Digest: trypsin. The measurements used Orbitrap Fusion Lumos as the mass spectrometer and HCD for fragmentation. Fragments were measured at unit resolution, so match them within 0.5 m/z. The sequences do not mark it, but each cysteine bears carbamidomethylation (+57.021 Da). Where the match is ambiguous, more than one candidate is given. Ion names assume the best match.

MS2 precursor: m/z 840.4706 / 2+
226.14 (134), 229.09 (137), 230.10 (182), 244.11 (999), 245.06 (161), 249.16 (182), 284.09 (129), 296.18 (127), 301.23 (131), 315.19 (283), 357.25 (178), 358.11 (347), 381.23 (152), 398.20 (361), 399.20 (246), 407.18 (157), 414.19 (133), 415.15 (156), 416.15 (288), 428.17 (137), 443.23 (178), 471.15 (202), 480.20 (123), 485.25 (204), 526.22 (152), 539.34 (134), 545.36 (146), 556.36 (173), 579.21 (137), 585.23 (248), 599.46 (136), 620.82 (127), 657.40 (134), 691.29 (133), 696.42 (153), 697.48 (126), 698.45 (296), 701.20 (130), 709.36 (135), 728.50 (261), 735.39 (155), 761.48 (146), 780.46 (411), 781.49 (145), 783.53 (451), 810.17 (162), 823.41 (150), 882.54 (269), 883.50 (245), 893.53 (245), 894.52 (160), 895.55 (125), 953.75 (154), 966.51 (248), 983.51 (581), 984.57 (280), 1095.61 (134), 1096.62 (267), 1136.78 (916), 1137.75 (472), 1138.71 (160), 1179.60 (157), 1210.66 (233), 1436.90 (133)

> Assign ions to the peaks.
357.25 y3; 556.36 y5; 657.40 y6; 728.50 y7; 1136.78 y11; 1436.90 y14; 315.19 b3; 416.15 b4; 539.34 y5-NH3; 398.20 b4-H2O; 526.22 b5-H2O; 1096.62 a11; 226.14 b2-H2O or y2-H2O; 244.11 b2 or y2; 1137.75 y11 iso1

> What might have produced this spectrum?
DQATQPVVLATQAIPK [99%]